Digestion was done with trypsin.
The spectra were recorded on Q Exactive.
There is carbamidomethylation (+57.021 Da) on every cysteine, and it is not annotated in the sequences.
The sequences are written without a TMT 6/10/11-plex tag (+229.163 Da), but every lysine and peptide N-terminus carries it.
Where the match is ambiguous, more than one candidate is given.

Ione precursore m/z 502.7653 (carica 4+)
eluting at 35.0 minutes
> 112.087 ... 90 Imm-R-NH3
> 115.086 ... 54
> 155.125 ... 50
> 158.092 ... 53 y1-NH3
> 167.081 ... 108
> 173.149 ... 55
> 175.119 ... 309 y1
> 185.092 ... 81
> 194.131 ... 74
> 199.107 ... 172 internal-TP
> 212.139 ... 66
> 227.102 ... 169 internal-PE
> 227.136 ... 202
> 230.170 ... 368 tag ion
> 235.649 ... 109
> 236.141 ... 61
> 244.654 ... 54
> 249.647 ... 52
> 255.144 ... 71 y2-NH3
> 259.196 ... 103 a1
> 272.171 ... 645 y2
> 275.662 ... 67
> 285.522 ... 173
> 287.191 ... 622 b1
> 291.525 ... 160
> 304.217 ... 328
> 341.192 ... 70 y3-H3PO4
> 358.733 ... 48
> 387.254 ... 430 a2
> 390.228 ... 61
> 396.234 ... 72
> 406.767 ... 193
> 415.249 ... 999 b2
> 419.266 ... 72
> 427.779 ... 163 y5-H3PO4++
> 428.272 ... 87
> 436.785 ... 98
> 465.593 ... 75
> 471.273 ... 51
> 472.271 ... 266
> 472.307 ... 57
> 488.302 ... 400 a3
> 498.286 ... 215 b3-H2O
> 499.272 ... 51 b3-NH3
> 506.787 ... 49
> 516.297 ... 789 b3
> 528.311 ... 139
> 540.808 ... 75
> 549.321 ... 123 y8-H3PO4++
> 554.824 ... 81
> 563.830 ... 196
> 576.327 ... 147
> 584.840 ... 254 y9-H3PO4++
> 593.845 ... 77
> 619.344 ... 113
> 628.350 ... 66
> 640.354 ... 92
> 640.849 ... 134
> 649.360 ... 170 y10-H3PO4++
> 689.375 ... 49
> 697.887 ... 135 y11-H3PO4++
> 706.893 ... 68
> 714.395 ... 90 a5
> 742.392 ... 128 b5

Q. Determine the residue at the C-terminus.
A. Arginine, written R.

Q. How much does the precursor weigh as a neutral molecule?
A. 2007.032 Da [(m/z − 1.00728) × 4].

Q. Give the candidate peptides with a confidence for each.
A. GQTPEAGADKRS(ph)PR - 0.99

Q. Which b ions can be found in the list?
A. b1, b2, b3 and b5.

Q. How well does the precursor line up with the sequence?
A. The theoretical m/z is 502.7649, which gives an error of +0.8 ppm.

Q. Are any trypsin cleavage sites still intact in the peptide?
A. missed=2; after K10 and R11.

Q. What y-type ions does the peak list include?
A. y1 and y2.